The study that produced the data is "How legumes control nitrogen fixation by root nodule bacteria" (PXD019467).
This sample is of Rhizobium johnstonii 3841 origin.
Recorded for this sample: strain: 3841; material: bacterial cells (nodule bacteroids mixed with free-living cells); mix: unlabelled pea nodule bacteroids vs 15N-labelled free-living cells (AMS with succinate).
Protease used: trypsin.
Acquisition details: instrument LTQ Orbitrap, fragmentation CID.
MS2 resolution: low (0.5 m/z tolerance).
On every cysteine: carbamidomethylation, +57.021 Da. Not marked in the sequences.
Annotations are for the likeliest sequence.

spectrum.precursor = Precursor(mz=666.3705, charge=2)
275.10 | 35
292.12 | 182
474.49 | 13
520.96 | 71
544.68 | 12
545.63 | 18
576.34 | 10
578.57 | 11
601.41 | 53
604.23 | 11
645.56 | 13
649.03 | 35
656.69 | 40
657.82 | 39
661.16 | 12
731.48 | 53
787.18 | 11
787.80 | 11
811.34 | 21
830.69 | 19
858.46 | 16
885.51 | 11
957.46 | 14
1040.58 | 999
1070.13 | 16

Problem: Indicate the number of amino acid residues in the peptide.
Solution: It contains 11 residues.

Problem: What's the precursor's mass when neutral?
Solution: It comes to 1330.726 Da, via (m/z − 1.00728) × 2.

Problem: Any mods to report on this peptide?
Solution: No modifications to list.

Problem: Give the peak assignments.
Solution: 1040.58 -> y9, 292.12 -> b2, 520.96 -> y9^2, 601.41 -> b5, 731.48 -> y6, 275.10 -> b2-17, 858.46 -> b7

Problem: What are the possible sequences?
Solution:
#1 YQPLVWAVIDK (99%)

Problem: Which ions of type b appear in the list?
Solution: b2, b5 and b7.

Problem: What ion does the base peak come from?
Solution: That's y9 at m/z 1040.58, in other words the last 9 residues (PLVWAVIDK), charge 1+.